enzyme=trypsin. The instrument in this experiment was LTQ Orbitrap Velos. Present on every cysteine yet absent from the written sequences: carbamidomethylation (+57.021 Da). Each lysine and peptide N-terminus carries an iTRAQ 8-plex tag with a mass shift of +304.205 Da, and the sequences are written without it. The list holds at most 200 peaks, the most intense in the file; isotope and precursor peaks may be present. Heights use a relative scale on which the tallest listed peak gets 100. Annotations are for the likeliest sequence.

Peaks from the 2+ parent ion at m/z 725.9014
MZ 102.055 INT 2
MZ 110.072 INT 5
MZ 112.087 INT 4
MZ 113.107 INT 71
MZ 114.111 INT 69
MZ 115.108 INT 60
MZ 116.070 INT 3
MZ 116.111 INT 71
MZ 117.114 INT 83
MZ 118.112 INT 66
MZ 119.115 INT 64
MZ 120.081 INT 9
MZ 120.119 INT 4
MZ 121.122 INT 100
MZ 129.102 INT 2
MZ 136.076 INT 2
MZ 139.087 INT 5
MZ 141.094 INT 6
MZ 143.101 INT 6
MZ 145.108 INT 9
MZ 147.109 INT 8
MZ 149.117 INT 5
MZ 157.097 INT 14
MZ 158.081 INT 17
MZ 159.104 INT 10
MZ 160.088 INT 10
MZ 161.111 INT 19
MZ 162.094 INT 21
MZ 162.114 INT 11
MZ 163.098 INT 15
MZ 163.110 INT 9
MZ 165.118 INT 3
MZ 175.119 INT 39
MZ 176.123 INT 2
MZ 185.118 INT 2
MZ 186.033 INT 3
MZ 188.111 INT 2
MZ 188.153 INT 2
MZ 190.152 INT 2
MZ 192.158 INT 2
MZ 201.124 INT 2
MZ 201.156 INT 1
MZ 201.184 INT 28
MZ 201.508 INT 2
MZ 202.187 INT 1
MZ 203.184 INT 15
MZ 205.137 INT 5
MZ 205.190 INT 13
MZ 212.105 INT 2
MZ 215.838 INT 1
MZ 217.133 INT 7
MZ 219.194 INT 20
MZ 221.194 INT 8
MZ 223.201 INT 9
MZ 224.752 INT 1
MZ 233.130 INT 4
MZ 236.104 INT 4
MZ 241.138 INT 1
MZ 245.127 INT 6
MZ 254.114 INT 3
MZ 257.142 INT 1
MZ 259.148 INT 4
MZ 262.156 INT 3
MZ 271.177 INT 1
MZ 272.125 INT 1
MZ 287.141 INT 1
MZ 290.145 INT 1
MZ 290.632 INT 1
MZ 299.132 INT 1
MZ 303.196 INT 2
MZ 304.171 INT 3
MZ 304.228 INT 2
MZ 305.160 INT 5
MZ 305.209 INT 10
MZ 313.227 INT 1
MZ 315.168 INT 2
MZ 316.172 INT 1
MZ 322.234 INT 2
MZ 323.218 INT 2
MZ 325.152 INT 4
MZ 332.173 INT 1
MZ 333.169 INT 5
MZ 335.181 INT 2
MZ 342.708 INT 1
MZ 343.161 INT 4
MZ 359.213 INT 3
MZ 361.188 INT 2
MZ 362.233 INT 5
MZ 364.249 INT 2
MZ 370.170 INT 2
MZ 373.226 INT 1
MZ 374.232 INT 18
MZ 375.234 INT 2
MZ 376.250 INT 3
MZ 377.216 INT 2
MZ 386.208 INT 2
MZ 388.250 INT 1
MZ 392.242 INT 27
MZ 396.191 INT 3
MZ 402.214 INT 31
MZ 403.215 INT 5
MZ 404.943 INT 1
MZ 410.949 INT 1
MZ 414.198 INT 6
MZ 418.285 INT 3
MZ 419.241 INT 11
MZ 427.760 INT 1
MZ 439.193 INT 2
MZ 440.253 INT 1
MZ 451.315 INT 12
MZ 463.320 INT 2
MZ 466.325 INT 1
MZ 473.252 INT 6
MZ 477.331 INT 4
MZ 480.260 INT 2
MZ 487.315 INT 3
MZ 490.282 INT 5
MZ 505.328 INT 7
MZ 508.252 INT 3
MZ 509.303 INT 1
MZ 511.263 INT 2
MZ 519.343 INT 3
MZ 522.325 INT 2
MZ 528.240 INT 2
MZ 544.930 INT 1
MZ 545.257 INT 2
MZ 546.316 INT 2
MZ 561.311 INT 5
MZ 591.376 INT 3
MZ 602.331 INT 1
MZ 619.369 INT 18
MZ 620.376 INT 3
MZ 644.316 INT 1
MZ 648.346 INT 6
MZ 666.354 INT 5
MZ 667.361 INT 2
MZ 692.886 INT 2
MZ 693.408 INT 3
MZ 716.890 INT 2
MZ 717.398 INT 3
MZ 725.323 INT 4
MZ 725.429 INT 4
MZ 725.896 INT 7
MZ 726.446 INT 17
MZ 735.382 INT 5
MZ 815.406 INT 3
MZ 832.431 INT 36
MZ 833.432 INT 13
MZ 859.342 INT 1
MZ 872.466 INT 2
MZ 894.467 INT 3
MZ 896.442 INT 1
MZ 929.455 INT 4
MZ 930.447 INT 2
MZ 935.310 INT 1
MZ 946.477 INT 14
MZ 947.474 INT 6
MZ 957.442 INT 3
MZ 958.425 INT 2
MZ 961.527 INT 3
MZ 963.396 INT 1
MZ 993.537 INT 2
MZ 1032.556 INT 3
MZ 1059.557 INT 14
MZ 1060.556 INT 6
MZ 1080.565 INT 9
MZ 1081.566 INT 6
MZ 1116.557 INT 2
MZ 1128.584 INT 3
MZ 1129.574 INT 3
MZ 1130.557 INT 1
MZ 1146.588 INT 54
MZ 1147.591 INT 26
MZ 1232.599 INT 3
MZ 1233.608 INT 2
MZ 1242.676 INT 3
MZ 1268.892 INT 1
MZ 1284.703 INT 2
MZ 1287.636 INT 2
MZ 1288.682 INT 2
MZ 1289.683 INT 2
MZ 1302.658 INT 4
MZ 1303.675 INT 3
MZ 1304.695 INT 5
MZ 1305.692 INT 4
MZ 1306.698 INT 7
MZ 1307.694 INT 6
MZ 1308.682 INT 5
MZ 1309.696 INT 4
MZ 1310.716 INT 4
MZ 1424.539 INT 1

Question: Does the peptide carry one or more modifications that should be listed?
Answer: None.

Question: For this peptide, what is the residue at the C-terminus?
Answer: That is arginine (R).

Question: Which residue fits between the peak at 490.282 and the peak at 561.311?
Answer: The gap equals 71.029 and corresponds to alanine (A), which has a residue mass of 71.037.

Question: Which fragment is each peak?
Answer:
* 175.119 = y(1)
* 419.241 = y(3)
* 490.282 = y(4)
* 561.311 = y(5)
* 648.346 = y(6)
* 735.382 = y(7)
* 832.431 = y(8)
* 946.477 = y(9)
* 1059.557 = y(10)
* 392.242 = b(1)
* 505.328 = b(2)
* 619.369 = b(3)
* 961.527 = b(7)
* 1032.556 = b(8)
* 305.160 = y(2)-NH3
* 402.214 = y(3)-NH3
* 473.252 = y(4)-NH3
* 815.406 = y(8)-NH3
* 929.455 = y(9)-NH3
* 487.315 = b(2)-H2O
* 872.466 = b(6)-H2O
* 364.249 = a(1)
* 477.331 = a(2)
* 591.376 = a(3)
* 716.890 = prec-H2O++
* 717.398 = prec-NH3++
* 725.896 = prec++
* 254.114 = int. PSS-H2O
* 272.125 = int. PSS
* 343.161 = int. PSSA
* 414.198 = int. PSSAA
* 112.087 = imm R-NH3
* 113.107 = reporter
* 114.111 = reporter
* 115.108 = reporter
* 116.111 = reporter
* 117.114 = reporter
* 118.112 = reporter
* 119.115 = reporter
* 120.119 = reporter
* 121.122 = reporter
* 176.123 = y(1) isotope
* 403.215 = y(3)-NH3 isotope
* 620.376 = b(3) isotope
* 833.432 = y(8) isotope
* 947.474 = y(9) isotope
* 1060.556 = y(10) isotope

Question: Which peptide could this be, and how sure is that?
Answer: SLNPSSAAPFR [99%]

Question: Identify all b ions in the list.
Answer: b1, b2, b3, b7 and b8.